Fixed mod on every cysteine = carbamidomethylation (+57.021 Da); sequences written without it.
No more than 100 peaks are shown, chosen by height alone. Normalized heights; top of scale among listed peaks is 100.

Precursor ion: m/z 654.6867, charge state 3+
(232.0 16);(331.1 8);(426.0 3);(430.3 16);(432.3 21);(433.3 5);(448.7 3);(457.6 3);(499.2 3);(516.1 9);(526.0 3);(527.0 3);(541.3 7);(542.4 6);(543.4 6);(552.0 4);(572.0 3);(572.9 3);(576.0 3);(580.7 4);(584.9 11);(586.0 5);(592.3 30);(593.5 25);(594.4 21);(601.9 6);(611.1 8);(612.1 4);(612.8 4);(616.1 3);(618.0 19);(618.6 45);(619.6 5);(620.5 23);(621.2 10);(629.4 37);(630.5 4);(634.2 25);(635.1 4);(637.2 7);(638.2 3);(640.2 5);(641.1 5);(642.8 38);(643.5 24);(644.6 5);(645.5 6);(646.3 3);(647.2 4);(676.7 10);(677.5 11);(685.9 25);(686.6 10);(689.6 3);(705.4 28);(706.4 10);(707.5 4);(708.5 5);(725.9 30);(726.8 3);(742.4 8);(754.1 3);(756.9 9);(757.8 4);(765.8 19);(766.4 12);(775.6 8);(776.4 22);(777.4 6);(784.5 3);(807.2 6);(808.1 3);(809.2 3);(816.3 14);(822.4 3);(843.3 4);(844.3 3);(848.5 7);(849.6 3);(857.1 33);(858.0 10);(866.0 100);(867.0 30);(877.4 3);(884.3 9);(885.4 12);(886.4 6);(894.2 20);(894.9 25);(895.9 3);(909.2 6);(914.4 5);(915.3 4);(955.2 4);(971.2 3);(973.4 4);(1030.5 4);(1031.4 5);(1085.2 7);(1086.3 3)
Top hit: KSVALSGVTAGNTALCTVGR
Confidence: 99%
Mods: only the fixed ones
Elemental formula: C81H144N26O28S
Precursor mass error: +0.9 ppm
Explained intensity: 43%
Cleavages seen: 9 of 19
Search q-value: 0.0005
Protein: Citrate synthase (prpC, A0A2P4RE38)
Protein positions: 18-37
Measured neutral mass: 1961.038 Da
What each peak is: y2 232.0 | y4 432.3 | y4 isotope 433.3 | b13-H2O++ 584.9 | y5 592.3 | b14-H2O++ 620.5 | b14++ 629.4 | b7 643.5 | b7 isotope 644.6 | b15++ 685.9 | y6 705.4 | y6 isotope 706.4 | b8 742.4 | b16-H2O++ 756.9 | b16++ 765.8 | y7 776.4 | y7 isotope 777.4 | b18-H2O++ 857.1 | b18++ 866.0 | y8 877.4 | b19-H2O++ 885.4 | b19++ 894.9

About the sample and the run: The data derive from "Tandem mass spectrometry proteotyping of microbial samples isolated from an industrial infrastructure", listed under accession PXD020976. Proteolytic enzyme: trypsin. Acquisition instrument: LTQ Orbitrap. The fragment scans are low resolution (about ±0.5 m/z).